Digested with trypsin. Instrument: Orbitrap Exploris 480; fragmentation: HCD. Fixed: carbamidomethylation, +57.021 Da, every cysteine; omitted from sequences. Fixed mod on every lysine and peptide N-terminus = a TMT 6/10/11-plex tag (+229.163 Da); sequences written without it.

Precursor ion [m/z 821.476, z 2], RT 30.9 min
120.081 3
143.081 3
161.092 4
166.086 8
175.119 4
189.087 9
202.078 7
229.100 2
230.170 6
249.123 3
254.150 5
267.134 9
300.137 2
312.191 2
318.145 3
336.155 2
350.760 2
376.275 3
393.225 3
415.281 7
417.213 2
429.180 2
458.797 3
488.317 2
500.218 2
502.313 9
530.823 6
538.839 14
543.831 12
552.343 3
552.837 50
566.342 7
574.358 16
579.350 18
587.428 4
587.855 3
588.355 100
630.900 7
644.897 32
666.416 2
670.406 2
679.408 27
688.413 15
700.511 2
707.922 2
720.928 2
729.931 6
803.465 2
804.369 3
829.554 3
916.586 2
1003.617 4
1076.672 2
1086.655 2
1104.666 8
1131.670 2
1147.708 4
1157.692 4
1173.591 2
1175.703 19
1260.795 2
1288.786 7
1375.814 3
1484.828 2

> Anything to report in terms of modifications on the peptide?
No, none.

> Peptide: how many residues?
The peptide has 11 residues.

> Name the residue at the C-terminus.
F = phenylalanine.

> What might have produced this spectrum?
KIESSTAISTF
Confidence: firm

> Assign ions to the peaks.
imm F = 120.081 | internal ST-CO = 161.092 | y1 = 166.086 | internal ST = 189.087 | tag ion = 230.170 | y2-H2O = 249.123 | y2 = 267.134 | y3-H2O = 336.155 | b5++ = 502.313 | b6-H2O++ = 543.831 | b6++ = 552.837 | b7-H2O++ = 579.350 | b1 = 587.428 | b7++ = 588.355 | b8++ = 644.897 | b9-H2O++ = 679.408 | b9++ = 688.413 | b2 = 700.511 | b10-H2O++ = 729.931 | b3 = 829.554 | b4 = 916.586 | b5 = 1003.617 | a6 = 1076.672 | b6-H2O = 1086.655 | b6 = 1104.666 | a7 = 1147.708 | b7-H2O = 1157.692 | b7 = 1175.703 | a8 = 1260.795 | b8 = 1288.786 | b9 = 1375.814